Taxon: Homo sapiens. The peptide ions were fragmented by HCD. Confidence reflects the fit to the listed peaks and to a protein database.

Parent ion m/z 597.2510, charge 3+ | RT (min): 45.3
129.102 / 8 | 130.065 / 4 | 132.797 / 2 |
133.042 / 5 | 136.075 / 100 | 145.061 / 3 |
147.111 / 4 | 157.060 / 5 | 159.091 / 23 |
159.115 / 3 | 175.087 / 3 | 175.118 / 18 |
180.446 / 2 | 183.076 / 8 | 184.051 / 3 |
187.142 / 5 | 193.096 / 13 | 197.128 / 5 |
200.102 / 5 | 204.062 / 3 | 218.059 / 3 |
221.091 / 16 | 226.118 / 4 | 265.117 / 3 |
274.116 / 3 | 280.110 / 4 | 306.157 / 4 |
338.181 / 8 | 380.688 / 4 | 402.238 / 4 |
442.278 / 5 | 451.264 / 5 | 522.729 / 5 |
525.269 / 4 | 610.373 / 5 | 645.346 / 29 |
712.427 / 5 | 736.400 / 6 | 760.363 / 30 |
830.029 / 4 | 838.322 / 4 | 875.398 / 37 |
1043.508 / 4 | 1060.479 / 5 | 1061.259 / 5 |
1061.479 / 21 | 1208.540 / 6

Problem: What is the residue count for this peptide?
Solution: It has 15 residues.

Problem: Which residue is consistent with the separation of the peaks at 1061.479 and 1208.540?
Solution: Spacing 147.061 -> phenylalanine (F), residue mass 147.068.

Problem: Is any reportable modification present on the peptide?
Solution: Yes. To be listed: carbamidomethylation on C6 and deamidation on N10.

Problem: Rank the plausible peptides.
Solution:
1. YGSGGC[Carbamidomethyl]FWDN[Deamidated]GHLYR, near certain

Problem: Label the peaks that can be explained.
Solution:
ion	m/z
Imm-C(cam)	133.04
Imm-Y	136.08
int. GS	145.06
Imm-W	159.09
y1	175.12
a2	193.10
int. GC[Carbamidomethyl]	218.06
b2	221.09
y2	338.18
y6^2+	380.69
y3	451.26
y8-NH3^2+	522.73
y5	645.35
y6	760.36
y7	875.40
y8	1061.48
y9	1208.54

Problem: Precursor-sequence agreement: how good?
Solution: The m/z calculates to 597.2511, so the error is -0.2 ppm.

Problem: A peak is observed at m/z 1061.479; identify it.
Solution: At m/z 1061.479: y8, corresponding to the last 8 residues (WDNGHLYR), charge 1+.

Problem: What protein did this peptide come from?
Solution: Phosphoinositide-3-kinase-interacting protein 1 (PIK3IP1, Q96FE7), residues 20 to 34.

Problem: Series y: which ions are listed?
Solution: y1, y2, y3, y5, y6, y7, y8 and y9.